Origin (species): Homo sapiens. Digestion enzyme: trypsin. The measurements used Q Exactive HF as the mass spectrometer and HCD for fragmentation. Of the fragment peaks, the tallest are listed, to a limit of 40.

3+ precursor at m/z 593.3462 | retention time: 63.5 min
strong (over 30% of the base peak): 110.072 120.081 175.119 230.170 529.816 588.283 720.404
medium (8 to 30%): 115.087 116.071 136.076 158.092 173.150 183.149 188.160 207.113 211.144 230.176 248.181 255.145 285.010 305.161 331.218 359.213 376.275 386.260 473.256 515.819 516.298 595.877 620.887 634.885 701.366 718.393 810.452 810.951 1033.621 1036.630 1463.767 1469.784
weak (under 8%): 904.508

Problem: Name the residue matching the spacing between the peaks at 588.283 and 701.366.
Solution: The step is 113.083; leucine or isoleucine (L/I) has residue mass 113.084 and matches it.

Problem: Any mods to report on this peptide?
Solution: Yes. The peptide carries the following: a TMT 6/10/11-plex tag on the N-terminus and a TMT 6/10/11-plex tag on K5.

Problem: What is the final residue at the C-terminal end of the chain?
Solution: Arginine (R).

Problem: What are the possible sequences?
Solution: (tmt)-ENDIK(tmt)PLTSFR
Probability correct: 99%
Not ruled out: none close

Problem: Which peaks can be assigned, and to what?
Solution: 120.08 (imm F) | 158.09 (y1-NH3) | 175.12 (y1) | 183.15 (int PL-CO) | 211.14 (int PL) | 230.17 (cleaved tag) | 305.16 (y2-NH3) | 331.22 (a1) | 359.21 (b1) | 473.26 (b2) | 529.82 (b5^2+) | 588.28 (b3) | 595.88 (y8^2+) | 634.89 (b7^2+) | 701.37 (b4) | 720.40 (y6)

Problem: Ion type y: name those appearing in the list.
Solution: y1, y6 and y8.

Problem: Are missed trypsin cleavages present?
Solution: No missed sites.

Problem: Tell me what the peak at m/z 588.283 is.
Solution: Ion: b3. m/z: 588.283. Corresponds to the first 3 residues (END), charge 1+.